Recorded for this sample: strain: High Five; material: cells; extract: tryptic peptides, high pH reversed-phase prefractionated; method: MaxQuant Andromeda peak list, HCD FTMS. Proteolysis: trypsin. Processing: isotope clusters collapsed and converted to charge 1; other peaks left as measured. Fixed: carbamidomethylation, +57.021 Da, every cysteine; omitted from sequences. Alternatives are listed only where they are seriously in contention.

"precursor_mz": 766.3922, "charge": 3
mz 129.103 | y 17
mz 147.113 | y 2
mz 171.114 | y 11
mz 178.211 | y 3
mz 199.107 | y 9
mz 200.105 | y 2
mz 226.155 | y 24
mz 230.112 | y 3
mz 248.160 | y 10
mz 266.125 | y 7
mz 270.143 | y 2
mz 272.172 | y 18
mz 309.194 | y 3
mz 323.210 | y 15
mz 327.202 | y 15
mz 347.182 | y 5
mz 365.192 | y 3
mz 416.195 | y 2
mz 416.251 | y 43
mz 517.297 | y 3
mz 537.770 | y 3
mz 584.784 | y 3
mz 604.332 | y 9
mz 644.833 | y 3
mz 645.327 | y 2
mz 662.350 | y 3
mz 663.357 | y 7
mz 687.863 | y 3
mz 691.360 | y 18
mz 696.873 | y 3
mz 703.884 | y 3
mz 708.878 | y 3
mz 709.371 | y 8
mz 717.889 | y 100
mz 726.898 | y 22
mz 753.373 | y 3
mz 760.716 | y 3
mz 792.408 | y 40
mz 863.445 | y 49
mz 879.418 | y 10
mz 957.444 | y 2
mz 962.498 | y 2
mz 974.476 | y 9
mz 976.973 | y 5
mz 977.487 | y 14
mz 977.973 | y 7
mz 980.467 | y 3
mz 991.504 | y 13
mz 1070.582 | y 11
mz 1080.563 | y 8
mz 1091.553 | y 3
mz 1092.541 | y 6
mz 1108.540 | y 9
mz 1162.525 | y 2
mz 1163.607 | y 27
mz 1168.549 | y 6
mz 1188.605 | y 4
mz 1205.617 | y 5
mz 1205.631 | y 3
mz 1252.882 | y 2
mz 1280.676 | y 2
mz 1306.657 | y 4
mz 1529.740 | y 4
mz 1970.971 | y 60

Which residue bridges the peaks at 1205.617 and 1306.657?
The spacing comes out at 101.040. That corresponds to threonine (T), residue mass 101.048.

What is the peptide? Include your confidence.
TPKPPKPSEENTQATSSTPATK
Probability: 99%
Alternative assignments: -

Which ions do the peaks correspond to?
y1 +K 147.113, y2 +T 248.160, y4 +PA 416.251, y5 +T 517.297, y6 +S 604.332, y7 +S 691.360, y8 +T 792.408, y9 +A 863.445, y10 +Q 991.504, y11 +T 1092.541, y19 1970.971, b2 +TP 199.107, b3 +K 327.202, b10 1091.553, b11 +N 1205.617, b12 +T 1306.657, b14(2+) +QA 753.373, y1-H2O 129.103, y10-NH3 974.476, y19-H2O(2+) 976.973, y19-NH3(2+) 977.487, b3-H2O 309.194, b10-NH3(2+) 537.770, b11-NH3 1188.605, b12-H2O(2+) 644.833, b12-NH3(2+) 645.327, a2 171.114, precursor-NH3(3+) 760.716, internal PK 226.155, internal TQ 230.112, internal TPA 270.143, internal PKP 323.210

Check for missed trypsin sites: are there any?
It has none.

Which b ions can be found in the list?
b2, b3, b10, b11, b12 and b14.

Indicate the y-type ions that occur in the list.
y1, y2, y4, y5, y6, y7, y8, y9, y10, y11 and y19.

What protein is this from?
Histone deacetylase 6 isoform X1 (LOC113502051, A0A7E5WEV6, Trichoplusia ni), residues 951 to 972.